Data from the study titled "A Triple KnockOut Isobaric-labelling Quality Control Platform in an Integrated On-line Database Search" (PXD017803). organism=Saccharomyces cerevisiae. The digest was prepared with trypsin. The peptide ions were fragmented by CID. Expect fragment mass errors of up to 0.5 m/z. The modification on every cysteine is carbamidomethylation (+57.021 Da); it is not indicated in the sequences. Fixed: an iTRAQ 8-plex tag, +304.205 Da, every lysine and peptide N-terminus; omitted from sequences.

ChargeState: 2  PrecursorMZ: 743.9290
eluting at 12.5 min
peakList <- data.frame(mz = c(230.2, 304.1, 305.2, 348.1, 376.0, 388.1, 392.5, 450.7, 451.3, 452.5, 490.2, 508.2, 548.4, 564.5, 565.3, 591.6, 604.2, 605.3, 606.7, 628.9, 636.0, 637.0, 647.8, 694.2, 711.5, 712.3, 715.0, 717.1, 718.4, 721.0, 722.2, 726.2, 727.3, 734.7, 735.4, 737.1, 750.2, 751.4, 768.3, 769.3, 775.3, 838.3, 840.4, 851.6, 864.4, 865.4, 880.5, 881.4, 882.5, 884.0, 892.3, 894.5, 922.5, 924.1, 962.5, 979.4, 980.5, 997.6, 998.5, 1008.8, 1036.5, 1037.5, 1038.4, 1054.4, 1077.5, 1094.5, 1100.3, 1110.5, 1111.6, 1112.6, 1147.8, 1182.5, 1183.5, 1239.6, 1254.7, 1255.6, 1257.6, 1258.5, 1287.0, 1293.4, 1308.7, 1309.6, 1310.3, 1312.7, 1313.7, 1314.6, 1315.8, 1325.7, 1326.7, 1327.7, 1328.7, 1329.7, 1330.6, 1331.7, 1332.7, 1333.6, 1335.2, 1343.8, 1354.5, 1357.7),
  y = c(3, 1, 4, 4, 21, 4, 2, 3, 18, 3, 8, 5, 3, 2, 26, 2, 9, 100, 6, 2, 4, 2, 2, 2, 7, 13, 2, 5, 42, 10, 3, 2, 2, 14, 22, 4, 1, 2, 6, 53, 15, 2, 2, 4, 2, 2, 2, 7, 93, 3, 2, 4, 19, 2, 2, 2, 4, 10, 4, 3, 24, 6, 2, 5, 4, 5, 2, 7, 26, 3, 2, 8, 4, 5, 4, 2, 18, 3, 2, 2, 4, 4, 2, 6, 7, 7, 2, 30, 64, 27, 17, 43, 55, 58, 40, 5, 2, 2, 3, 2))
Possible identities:
1) ANDIGFNK: 99%
Modified residues: only the fixed ones
Calculated mass: 1485.8401 Da
Error: +2.2 ppm
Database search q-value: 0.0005
Protein: Small ribosomal subunit protein uS14A (RPS29A, P41057)
Organism: Saccharomyces cerevisiae
Annotated peaks: 451.3 (y1) | 452.5 (y1 isotope) | 490.2 (b2) | 548.4 (y2-NH3) | 565.3 (y2) | 605.3 (b3) | 712.3 (y3) | 718.4 (b4) | 734.7 (parent-H2O++) | 751.4 (y4-H2O) | 769.3 (y4) | 775.3 (b5) | 882.5 (y5) | 894.5 (a6) | 922.5 (b6) | 980.5 (y6-NH3) | 997.6 (y6) | 998.5 (y6 isotope) | 1036.5 (b7) | 1037.5 (b7 isotope) | 1094.5 (y7-NH3) | 1111.6 (y7) | 1112.6 (y7 isotope)